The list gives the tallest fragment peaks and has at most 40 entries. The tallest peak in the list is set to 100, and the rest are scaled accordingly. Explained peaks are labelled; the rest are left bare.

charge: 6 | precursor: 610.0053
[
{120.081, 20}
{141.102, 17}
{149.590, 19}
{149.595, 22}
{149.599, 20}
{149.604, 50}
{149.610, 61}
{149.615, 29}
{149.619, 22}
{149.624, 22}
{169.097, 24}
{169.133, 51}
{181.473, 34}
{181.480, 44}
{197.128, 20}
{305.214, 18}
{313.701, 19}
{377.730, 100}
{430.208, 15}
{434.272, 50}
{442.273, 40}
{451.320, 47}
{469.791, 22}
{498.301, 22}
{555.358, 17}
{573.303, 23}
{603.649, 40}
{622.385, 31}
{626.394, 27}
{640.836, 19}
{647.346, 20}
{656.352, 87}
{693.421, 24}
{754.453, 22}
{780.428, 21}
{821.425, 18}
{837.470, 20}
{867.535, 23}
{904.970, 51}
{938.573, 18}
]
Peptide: not identified

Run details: Species in the dataset: Homo sapiens and Mus musculus. Experimental condition: run type: fraction series; material: hippocampus; tmt channels: wild type and Crbn knockout mice (4 each); fraction: 10. The protein sample was treated with trypsin for digestion. The spectra come from Orbitrap Eclipse, and fragmentation was by HCD.